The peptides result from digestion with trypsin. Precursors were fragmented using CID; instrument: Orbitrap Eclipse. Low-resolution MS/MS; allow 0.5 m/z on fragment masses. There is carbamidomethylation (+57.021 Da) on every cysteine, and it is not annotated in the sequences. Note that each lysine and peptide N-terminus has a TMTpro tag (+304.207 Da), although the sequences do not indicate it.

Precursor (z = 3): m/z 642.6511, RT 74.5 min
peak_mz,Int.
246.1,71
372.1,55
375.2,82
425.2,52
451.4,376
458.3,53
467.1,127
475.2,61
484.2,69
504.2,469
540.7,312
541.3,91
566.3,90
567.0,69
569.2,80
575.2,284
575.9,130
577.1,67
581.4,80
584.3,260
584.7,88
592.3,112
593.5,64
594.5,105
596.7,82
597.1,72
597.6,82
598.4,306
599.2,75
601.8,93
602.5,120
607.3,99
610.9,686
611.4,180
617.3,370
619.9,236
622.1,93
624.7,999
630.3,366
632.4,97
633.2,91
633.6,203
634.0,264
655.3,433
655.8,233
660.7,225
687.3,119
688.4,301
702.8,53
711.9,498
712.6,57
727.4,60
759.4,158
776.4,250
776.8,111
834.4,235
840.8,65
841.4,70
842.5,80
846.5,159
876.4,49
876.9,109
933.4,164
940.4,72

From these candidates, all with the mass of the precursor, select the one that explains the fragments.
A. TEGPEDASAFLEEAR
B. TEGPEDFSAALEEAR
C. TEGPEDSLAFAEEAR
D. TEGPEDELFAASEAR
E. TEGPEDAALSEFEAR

B: TEGPEDFSAALEEAR.

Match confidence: 0.99
Labelled peaks:
- y2, 246.1
- y3, 375.2
- y4, 504.2
- b7++, 540.7
- b8++, 584.3
- b3, 592.3
- y5, 617.3
- b10++, 655.3
- y6, 688.4
- b11++, 711.9
- y7, 759.4
- b12++, 776.4
- b13++, 840.8
- y8, 846.5
- b14++, 876.9
- b6, 933.4